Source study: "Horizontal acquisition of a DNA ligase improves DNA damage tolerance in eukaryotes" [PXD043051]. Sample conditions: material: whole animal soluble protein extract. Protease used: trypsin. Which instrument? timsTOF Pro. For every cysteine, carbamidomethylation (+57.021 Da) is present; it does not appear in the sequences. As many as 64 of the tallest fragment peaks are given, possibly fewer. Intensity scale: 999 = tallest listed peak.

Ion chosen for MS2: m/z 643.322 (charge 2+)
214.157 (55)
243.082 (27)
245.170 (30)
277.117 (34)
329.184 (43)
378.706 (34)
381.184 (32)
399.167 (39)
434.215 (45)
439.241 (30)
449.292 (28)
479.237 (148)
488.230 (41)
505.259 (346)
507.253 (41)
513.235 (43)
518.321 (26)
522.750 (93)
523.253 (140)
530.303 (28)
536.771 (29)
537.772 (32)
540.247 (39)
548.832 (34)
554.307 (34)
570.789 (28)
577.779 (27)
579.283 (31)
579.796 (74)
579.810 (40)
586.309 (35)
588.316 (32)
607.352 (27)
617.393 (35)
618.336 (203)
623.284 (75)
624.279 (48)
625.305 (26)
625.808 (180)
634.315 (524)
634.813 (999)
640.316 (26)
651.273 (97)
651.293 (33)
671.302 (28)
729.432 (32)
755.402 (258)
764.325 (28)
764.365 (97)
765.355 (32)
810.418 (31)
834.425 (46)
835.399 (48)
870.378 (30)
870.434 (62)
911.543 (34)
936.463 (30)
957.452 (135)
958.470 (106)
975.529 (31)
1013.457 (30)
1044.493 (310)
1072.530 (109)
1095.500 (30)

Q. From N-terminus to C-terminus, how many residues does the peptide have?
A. Its length is 11 residues.

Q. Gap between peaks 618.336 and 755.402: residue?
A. The residue mass of histidine (H) is 137.059, which matches the gap of 137.066.

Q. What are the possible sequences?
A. QLSSDHLAMQR
Estimated confidence: very high

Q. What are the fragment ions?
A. a2 214.157; b3 329.184; y3 434.215; y8(2+) 479.237; y4-NH3 488.230; y4 505.259; b5-H2O 513.235; y9(2+) 522.750; y10(2+) 579.283; y5 618.336; parent-H2O(2+) 634.315; parent-NH3(2+) 634.813; b6-NH3 651.273; y6 755.402; b7-NH3 764.365; b8-H2O 834.425; b8-NH3 835.399; y7 870.434; y8 957.452; y9 1044.493

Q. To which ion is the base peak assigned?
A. That peak, m/z 634.813, is parent-NH3(2+): the whole peptide after loss of ammonia.

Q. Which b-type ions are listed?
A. b3.

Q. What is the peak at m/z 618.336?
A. m/z 618.336 represents y5, namely the last 5 residues (LAMQR), charge 1+.

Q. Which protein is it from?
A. Uncharacterized protein (EDS130_LOCUS30395, A0A815DDK9, Adineta ricciae), residues 882 to 892; the same sequence is also encoded elsewhere (other genes: 2).